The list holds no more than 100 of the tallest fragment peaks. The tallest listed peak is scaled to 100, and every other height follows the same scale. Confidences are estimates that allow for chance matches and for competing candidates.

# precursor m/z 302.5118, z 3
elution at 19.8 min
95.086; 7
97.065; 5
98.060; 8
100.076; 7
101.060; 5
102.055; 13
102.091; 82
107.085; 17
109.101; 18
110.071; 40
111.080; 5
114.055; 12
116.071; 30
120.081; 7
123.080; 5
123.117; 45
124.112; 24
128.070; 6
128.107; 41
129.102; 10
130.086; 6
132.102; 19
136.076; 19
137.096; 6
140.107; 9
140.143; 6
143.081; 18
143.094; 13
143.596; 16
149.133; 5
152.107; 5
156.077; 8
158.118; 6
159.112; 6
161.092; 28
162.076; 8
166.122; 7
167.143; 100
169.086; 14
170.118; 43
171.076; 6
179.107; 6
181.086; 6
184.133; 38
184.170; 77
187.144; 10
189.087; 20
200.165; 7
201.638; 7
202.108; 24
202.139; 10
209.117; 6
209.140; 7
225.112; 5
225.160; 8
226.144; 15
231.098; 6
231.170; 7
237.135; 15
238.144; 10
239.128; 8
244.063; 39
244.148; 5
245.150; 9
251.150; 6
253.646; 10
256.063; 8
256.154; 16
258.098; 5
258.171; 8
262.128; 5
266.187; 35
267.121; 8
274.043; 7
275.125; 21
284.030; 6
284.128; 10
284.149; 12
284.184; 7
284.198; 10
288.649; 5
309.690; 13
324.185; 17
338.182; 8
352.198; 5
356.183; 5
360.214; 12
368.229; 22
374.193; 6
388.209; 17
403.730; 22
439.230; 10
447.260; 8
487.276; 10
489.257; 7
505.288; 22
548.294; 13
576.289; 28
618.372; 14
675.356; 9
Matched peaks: 132.10 (y1 +L) | 231.17 (y2 +V) | 368.23 (y3 +H) | 505.29 (y4 +H) | 618.37 (y5 +L) | 309.69 (y5^2) | 360.21 (y6^2 +T) | 403.73 (y7^2 +S) | 675.36 (b6) | 338.18 (b6^2) | 487.28 (y4-H2O) | 159.11 (a2) | 110.07 (imm. H)
Potential peptides:
- VSTLHHVL: 90%
Modifications: none
Mass error: +0.6 ppm
Source protein: Pyridoxal kinase (PDXK, O00764)
Organism: Homo sapiens
Order not shown by the fragments: none

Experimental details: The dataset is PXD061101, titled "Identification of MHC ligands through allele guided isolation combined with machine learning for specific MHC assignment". The sample was sourced from Homo sapiens. The study tests how the acetonitrile concentration used to elute MHC class I ligands from C18 cartridges changes which ligands are recovered, including modified peptides and allele-specific ligands. Immunoprecipitated MHC eluates from one cell line lysate were split and eluted with 5%, 20%, 35%, 50% acetonitrile or a sequential mix. The data also support a new MHC class I ligand prediction algorithm. Experimental condition: strain: LP-1; material: cell line MHC class I immunopeptides; extract: 35% acetonitrile C18 elution. Which protease was used? None; the peptides were measured undigested. Peptides were fragmented with HCD and the spectra were recorded on Q Exactive.